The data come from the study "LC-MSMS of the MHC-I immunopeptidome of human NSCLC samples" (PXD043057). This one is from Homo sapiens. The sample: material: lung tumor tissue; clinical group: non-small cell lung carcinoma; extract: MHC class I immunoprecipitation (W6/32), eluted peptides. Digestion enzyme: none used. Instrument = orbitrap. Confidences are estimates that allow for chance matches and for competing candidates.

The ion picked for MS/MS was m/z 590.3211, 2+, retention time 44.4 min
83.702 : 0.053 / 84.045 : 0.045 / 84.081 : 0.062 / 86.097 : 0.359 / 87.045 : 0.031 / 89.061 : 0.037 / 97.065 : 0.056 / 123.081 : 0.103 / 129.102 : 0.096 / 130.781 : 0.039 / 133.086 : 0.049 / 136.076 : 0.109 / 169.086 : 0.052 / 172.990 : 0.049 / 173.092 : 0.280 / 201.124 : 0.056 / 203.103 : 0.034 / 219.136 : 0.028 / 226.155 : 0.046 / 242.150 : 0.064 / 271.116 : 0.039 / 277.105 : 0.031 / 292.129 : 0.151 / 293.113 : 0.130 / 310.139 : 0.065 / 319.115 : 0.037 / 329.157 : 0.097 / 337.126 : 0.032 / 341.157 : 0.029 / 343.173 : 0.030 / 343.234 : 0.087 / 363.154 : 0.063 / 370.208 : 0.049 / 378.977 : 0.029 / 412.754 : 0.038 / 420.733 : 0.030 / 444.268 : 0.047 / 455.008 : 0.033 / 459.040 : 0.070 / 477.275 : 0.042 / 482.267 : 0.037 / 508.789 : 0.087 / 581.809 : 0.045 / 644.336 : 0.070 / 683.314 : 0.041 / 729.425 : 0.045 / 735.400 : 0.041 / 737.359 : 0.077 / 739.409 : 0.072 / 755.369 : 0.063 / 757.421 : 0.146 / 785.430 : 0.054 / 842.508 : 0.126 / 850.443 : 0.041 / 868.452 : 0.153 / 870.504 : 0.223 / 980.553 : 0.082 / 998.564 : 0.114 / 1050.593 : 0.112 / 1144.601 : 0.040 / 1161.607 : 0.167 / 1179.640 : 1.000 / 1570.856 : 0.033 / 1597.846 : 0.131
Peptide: ETREKILQY (99%)
PTMs: none; Precursor mass error: -1.6 ppm; Cleavages seen: 5 of 8; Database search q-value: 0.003; Source protein: Protein FAM184A (FAM184A, Q8NB25); Organism: Homo sapiens; Residues the ladder does not order: T2-K5
Identified fragments:
| m/z | ion |
|---|---|
| 310.139 | y2 |
| 1050.593 | y8 |
| 644.336 | b5 |
| 757.421 | b6 |
| 870.504 | b7 |
| 998.564 | b8 |
| 292.129 | y2-H2O |
| 293.113 | y2-NH3 |
| 739.409 | b6-H2O |
| 370.208 | b6-H2O^2 |
| 980.553 | b8-H2O |
| 203.103 | a2 |
| 729.425 | a6 |
| 842.508 | a7 |
| 581.809 | precursor-NH3^2 |
| 1179.640 | precursor |
| 84.045 | immonium E-H2O |
| 84.081 | immonium K-NH3 |
| 86.097 | immonium L/I |
| 136.076 | immonium Y |